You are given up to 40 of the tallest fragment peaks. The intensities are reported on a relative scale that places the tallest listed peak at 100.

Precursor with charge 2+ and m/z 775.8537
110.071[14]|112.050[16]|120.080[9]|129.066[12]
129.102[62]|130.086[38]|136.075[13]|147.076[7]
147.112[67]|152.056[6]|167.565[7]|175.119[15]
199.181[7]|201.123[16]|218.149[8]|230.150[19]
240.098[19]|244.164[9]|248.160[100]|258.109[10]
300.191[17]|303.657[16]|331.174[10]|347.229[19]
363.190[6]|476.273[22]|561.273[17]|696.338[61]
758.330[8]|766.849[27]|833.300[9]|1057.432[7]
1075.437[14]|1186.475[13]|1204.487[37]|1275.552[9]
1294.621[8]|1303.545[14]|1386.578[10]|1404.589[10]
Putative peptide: unknown
Neutral mass: 1549.693 Da

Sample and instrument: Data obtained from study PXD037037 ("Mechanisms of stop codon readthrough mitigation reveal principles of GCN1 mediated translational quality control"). The study's record names Caenorhabditis elegans and Homo sapiens. The digesting enzyme was trypsin. Precursors were fragmented using HCD; instrument: Q Exactive HF.